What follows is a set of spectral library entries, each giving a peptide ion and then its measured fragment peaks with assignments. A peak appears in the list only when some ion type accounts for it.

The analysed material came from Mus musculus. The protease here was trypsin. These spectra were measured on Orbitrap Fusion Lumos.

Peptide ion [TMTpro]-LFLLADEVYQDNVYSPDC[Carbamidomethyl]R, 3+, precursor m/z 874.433
#1 (120.080,603) <immonium F>
#2 (136.075,517) <immonium Y>
#3 (158.092,62) <y1-NH3>
#4 (175.119,248) <y1>
#5 (187.071,84) <int. AD>
#6 (201.123,108) <int. EV-CO>
#7 (213.086,75) <int. PD>
#8 (217.082,57) <int. DE-CO>
#9 (229.118,64) <int. EV>
#10 (230.077,69) <int. DN>
#11 (244.092,96) <int. QD>
#12 (245.076,168) <int. DE>
#13 (292.128,77) <int. YQ>
#14 (300.155,101) <int. LAD>
#15 (305.214,388) <intact tag>
#16 (316.113,65) <int. ADE>
#17 (318.123,75) <y2-NH3>
#18 (329.146,54) <int. DNV>
#19 (335.149,695) <y2>
#20 (390.303,100) <a1>
#21 (418.298,446) <b1>
#22 (530.202,124) <y4-NH3>
#23 (547.228,221) <y4>
#24 (565.366,490) <b2>
#25 (634.259,240) <y5>
#26 (678.449,999) <b3>
#27 (791.533,416) <b4>
#28 (797.323,335) <y6>
#29 (862.570,181) <b5>
#30 (896.390,79) <y7>
#31 (977.597,316) <b6>
#32 (1010.433,224) <y8>
#33 (1106.637,351) <b7>
#34 (1125.461,142) <y9>
#35 (1205.705,112) <b8>
#36 (1236.493,71) <y10-NH3>
#37 (1253.519,105) <y10>
#38 (1416.577,102) <y11>
Conf.: 0.99